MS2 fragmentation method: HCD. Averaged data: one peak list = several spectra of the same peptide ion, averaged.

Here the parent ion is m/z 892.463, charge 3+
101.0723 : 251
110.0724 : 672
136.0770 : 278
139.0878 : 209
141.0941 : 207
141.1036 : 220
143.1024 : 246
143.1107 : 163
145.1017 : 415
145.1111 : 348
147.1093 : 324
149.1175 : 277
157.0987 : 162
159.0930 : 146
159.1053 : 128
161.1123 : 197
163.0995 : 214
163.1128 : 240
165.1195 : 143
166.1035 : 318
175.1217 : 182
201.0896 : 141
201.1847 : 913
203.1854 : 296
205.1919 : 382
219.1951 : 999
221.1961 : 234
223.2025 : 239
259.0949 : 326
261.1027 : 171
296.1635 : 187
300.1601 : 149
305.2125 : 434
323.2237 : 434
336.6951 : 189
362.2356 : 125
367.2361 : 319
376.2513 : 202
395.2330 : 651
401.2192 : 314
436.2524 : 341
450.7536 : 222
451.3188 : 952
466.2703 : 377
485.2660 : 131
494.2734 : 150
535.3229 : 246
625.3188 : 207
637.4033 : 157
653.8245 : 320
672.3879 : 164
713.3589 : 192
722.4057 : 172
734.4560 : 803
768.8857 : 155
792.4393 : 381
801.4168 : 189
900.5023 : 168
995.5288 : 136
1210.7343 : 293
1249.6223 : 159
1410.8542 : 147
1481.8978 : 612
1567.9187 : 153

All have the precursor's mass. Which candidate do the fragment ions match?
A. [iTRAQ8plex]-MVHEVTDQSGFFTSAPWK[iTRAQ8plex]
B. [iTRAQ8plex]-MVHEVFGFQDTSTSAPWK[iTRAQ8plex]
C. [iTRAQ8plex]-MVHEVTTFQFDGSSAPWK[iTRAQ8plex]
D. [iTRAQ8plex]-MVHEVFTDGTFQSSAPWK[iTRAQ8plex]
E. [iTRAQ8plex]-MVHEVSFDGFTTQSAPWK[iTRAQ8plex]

Candidate E, [iTRAQ8plex]-MVHEVSFDGFTTQSAPWK[iTRAQ8plex]. Totals of matched b and y ions: 11 for A, 11 for B, 13 for C, 11 for D and 15 for E.

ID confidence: 99%
Peak assignments:
101.0723,imm(Q)
110.0724,imm(H)
159.0930,imm(W)
305.2125,tag ion
336.6951,b3 2+
401.2192,b4 2+
436.2524,b1
450.7536,b5 2+
451.3188,y1
485.2660,b6-H2O 2+
494.2734,b6 2+
535.3229,b2
625.3188,b8 2+
637.4033,y2
653.8245,b9 2+
672.3879,b3
734.4560,y3
768.8857,b11-H2O 2+
801.4168,b4
900.5023,b5
1249.6223,b8